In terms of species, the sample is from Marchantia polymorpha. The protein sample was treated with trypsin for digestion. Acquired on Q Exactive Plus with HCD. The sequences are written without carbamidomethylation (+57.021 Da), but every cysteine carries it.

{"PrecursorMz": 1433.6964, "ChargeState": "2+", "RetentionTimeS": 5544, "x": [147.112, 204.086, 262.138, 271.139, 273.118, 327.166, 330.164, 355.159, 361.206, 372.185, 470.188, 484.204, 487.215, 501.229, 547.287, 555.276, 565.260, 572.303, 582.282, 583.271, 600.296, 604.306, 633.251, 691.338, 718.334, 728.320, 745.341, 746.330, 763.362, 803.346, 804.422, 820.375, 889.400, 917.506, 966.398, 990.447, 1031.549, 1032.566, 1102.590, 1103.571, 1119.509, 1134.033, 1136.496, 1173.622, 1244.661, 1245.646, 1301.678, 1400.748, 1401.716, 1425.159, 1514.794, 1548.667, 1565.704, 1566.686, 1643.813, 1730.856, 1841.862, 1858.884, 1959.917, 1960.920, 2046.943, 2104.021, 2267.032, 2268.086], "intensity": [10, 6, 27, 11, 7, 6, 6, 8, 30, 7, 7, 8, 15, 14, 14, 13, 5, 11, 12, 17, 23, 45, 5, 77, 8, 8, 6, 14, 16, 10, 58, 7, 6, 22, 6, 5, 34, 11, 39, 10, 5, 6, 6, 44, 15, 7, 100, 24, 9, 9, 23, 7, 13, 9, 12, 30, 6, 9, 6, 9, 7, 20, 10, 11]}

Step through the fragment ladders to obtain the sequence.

In neutral form, the 2+ precursor at m/z 1433.6964 has a mass of 2865.378 Da.

From the C-terminus, the y series, with water plus one proton (19.018) as its origin:
y1 147.112: +128.094 = K
y2 262.138: +115.026 = D
y3 361.206: +99.068 = V
y4 547.287: +186.081 = W
y5 604.306: +57.019 = G
y6 691.338: +87.032 = S
y7 804.422: +113.084 = L/I
y8 917.506: +113.084 = L/I
y9 1031.549: +114.043 = N
y10 1102.590: +71.041 = A
y11 1173.622: +71.032 = A
y12 1244.661: +71.039 = A
y13 1301.678: +57.017 = G
y14 1400.748: +99.070 = V
y15 1514.794: +114.046 = N
y17 1730.856: +216.062 = possibly D + T, or E + S (order not shown)
y ion 2104.021: +373.165 = residues not identified by this step
Step from the last y ion to MH+: 762.36 = residues not identified by this step

The b series goes from the N-terminus, and its starting value is a proton (1.007):
b ion 330.164: +329.157 = residues not identified by this step
b ion 501.229: +171.065 = possibly G + N (order not shown)
b ion 600.296: +99.067 = V
b ion 763.362: +163.066 = Y
b ion 820.375: +57.013 = G
b ion 1565.704: +745.329 = residues not identified by this step

Between the cleavages of b 820.375 and y 1730.856, by the precursor mass: 316.16 = residues not identified by this step

Combined: [gap 329.157][gap 171.065]VYG[gap 316.16][gap 216.062]NVGAAANLLSGWVDK. These steps give only the mass of each gap. L is written for L/I.

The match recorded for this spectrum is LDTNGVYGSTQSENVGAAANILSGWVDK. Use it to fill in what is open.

Gap 329.157 -> LDT (329.159)
Gap 171.065 -> NG (171.064)
Gap 316.16 -> STQ (316.138)
Gap 216.062 -> SE (216.075)
The whole peptide comes to 2865.378 Da, against 2865.378 measured.

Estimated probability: 99%
Labelled peaks: 1301.68: y(13)+, 691.34: y(6)+, 804.42: y(7)+, 604.31: y(5)+, 1173.62: y(11)+, 1102.59: y(10)+, 1031.55: y(9)+, 361.21: y(3)+, 1730.86: y(17)+, 262.14: y(2)+, 1400.75: y(14)+, 1514.79: y(15)+, 600.30: b(6)+, 917.51: y(8)+, 2104.02: y(21)+, 583.27: b(6)-NH3+, 763.36: b(7)+, 1244.66: y(12)+, 547.29: y(4)+, 746.33: b(7)-NH3+, 501.23: b(5)+, 1565.70: b(15)+, 582.28: b(6)-H2O+, 271.14: internal NGV, 572.30: a(6)+, 147.11: y(1)+, 803.35: b(8)-NH3+, 484.20: b(5)-NH3+, 273.12: internal TNG, 1548.67: b(15)-NH3+, 820.38: b(8)+, 372.19: internal TNGV, 889.40: b(9)-H2O+, 745.34: b(7)-H2O+, 330.16: b(3)+, 990.45: b(10)-H2O+